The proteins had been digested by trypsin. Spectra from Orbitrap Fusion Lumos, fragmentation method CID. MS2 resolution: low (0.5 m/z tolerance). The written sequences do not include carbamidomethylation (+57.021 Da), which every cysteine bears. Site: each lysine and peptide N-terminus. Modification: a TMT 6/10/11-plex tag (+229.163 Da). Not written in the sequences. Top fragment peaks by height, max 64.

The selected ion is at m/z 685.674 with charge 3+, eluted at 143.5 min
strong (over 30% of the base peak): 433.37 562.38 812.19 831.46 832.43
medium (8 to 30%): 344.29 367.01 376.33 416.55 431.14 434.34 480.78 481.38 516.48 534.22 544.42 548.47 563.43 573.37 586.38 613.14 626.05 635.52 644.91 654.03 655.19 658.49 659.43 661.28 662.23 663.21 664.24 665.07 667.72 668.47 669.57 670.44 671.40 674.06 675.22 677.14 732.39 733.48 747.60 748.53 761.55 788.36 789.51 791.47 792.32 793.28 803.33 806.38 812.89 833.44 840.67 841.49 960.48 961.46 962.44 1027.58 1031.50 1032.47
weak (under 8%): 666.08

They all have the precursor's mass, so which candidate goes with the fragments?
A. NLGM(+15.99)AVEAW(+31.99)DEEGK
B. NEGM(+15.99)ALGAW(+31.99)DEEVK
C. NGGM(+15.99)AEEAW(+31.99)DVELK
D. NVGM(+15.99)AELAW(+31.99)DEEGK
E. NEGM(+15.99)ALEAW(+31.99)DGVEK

The peptide is NLGM(+15.99)AVEAW(+31.99)DEEGK (A).

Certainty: good
Annotation: [(344.29, "b1+"), (376.33, "y1+"), (433.37, "y2+"), (434.34, "y2+ M+1"), (480.78, "b7++"), (516.48, "b8++"), (548.47, "y7++"), (562.38, "y3+"), (563.43, "y3+ M+1"), (661.28, "b4+"), (732.39, "b5+"), (747.60, "b11++"), (788.36, "y5-H2O+"), (806.38, "y5+"), (812.19, "b12++"), (831.46, "b6+"), (832.43, "b6+ M+1"), (840.67, "b13++"), (960.48, "b7+"), (961.46, "b7+ M+1"), (1031.50, "b8+")]